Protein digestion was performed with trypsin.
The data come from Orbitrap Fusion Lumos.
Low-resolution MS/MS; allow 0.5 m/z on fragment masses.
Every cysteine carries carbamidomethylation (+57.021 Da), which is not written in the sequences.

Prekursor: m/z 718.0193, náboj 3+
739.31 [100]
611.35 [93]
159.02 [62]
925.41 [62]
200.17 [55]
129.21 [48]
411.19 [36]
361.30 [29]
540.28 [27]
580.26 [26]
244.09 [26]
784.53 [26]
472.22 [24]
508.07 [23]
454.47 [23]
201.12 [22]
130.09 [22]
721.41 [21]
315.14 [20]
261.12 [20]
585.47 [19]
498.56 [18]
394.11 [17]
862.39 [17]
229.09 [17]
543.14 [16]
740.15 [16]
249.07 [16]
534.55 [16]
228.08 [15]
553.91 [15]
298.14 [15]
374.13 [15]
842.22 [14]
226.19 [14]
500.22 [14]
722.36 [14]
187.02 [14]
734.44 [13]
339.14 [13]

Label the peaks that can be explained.
159.02 → immonium W
229.09 → b2
339.14 → b3-H2O
411.19 → y3
472.22 → b4
508.07 → b10^2
540.28 → y4
543.14 → b11^2
611.35 → y5
721.41 → y6-H2O
739.31 → y6
740.15 → y6 M+1
784.53 → y15^2
862.39 → b17-H2O^2
925.41 → y7

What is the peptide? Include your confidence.
LDKDLEGAGDAAAWQAEHVR
Probability: 99%
Other contenders: n/a